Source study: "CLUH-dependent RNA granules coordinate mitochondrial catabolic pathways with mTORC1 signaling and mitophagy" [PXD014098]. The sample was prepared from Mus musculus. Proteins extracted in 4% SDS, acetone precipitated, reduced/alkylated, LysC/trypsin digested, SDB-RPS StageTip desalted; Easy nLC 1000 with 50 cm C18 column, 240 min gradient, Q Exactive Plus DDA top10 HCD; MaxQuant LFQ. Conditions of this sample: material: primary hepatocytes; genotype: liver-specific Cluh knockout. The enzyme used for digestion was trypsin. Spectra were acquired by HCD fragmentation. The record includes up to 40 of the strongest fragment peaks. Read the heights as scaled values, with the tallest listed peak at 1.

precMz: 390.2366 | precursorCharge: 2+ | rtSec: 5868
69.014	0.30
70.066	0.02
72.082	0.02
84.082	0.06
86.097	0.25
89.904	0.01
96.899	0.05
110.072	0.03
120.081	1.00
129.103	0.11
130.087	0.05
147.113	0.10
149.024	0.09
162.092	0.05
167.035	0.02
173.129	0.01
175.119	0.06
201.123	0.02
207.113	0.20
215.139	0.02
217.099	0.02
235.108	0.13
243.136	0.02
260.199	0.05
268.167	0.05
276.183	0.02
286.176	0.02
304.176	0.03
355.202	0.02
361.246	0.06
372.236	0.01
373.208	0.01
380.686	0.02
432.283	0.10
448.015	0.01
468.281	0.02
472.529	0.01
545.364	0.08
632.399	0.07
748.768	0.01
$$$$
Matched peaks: immonium K-NH3 at 84.082, immonium L/I at 86.097, immonium F at 120.081, y1-H2O at 129.103, y1-NH3 at 130.087, y1 at 147.113, int(SI-CO) at 173.129, int(SI) at 201.123, a2 at 207.113, int(TL) at 215.139, b2-H2O at 217.099, b2 at 235.108, y2 at 260.199, int(IAT-H2O) at 268.167, int(IAT) at 286.176, y3 at 361.246, int(SIAT) at 373.208, y4 at 432.283, y5 at 545.364, y6 at 632.399
Plausible peptides:
1. FSIATLK 0.99
Modified residues: none
Chemical formula: C37H62N8O10
Calculated monoisotopic mass: 778.4589 Da
Bonds covered: 6 of 6
Source protein: Cytochrome P450 (Cyp2a22, B2RXZ2)
Protein's organism: Mus musculus